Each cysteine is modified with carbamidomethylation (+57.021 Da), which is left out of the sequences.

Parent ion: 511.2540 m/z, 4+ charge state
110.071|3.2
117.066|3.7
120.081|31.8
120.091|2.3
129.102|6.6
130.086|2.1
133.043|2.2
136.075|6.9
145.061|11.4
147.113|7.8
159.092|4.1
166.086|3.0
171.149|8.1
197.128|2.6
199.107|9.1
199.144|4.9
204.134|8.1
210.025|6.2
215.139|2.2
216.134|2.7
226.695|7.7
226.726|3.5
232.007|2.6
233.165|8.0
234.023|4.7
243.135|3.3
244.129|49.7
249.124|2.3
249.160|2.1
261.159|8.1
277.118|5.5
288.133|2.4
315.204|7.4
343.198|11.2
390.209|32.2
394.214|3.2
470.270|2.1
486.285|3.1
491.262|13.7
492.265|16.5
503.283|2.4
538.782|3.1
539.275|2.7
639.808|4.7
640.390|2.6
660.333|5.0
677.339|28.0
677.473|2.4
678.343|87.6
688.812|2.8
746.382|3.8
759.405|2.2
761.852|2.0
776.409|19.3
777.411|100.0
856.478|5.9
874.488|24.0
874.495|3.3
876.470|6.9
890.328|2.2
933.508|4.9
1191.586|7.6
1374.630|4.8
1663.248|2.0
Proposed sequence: LFEIFNSDSDPHGISHVK
Chance of being right: 99%
Modified residues: none; Mass error: -1.8 ppm; Share of listed intensity explained: 25%; Cleavages seen: 10 of 17; Neutral mass: 2040.987 Da; Specificity: one end was not made by the enzyme; Residues whose order the peaks leave open: L1-F2, F5-N6, S9-D10, P11-H12, G13-I14, S15-V17
What each peak is:
  147.113 y1 +K
  470.270 y4 +SHV
  640.390 y6 +GI
  874.488 y8 +PH
  538.782 y10++ +SD
  1191.586 y11 +D
  639.808 y12++ +S
  261.159 b2 +LF
  390.209 b3 +E
  503.283 b4 +I
  129.102 y1-H2O
  130.086 y1-NH3
  856.478 y8-H2O
  1374.630 y13-H2O
  761.852 y14-NH3++
  746.382 b6-H2O
  233.165 a2
  110.071 immonium H
  120.081 immonium F

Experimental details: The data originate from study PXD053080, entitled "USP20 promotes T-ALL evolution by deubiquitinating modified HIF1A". Organism of origin: Homo sapiens. Recorded for this sample: material: cell lysate immunoprecipitate; genotype: USP20-Flag overexpression; treatment: anti-Flag (USP20-Flag) pull-down. The enzyme used for digestion was trypsin. MS/MS acquired on Orbitrap Exploris 480. Peaks come from MaxQuant's processed lists, in which most multiply charged fragments are given as 1+.